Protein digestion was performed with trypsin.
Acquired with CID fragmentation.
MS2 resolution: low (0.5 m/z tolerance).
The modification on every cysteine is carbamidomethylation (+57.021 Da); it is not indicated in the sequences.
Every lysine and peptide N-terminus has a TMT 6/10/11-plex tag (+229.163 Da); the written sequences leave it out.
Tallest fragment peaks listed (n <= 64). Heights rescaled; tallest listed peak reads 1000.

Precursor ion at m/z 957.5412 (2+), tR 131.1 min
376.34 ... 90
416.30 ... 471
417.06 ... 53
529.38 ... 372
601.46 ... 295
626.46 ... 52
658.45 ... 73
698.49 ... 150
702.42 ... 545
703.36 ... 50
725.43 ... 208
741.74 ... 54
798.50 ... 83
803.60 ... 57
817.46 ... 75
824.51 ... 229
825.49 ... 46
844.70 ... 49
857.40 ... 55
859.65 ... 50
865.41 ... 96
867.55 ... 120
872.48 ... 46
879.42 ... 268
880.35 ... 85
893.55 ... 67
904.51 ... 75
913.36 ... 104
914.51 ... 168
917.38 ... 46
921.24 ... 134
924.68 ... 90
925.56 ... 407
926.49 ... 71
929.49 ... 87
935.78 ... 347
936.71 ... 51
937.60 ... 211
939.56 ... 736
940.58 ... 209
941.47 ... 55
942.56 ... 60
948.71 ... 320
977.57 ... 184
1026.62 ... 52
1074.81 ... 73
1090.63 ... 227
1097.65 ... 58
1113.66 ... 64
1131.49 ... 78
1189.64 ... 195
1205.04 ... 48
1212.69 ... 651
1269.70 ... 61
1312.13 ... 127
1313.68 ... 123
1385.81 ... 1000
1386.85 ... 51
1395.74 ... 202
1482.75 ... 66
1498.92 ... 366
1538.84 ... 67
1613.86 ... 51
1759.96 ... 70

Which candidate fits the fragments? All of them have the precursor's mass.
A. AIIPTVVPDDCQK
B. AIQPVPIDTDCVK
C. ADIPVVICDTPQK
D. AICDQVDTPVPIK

Option C: ADIPVVICDTPQK. b and y ions matched to peaks: 7 for A, 4 for B, 20 for C and 5 for D.

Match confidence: firm, 99%
Fragment matches:
376.34  y1
601.46  y3
702.42  y4
817.46  y5
977.57  y6
1090.63  y7
1189.64  y8
1385.81  y10
1498.92  y11
1613.86  y12
416.30  b2
529.38  b3
626.46  b4
725.43  b5
824.51  b6
937.60  b7
1097.65  b8
1212.69  b9
1313.68  b10
1538.84  b12
798.50  y12-H2O 2+
948.71  parent-H2O 2+
703.36  y4 13C
825.49  b6 13C
1386.85  y10 13C